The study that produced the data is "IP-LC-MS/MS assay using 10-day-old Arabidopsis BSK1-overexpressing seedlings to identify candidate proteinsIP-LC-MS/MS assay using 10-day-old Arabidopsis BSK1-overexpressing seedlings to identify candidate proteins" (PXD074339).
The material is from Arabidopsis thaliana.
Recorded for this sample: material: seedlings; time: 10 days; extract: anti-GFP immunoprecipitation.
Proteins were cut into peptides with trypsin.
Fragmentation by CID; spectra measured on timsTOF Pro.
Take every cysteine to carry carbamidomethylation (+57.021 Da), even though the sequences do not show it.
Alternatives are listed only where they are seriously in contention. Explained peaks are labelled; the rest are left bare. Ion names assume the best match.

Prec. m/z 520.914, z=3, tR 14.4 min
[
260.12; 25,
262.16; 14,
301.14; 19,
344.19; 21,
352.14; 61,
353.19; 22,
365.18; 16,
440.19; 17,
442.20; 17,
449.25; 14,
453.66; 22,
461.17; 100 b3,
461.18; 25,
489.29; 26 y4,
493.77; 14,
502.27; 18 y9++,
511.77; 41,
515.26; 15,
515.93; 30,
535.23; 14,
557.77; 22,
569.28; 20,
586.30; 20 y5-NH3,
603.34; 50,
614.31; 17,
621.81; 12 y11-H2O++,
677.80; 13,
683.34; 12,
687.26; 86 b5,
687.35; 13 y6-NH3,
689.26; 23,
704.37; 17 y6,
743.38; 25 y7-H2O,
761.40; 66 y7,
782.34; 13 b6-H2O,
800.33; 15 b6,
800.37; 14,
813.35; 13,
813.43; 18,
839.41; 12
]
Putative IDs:
1. HYCPELGTNADRK (90%)
Formula: C65H101N21O22S | Explained intensity: 41% | Bond coverage: 6 of 12 | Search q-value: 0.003 | Measured neutral mass: 1559.720 Da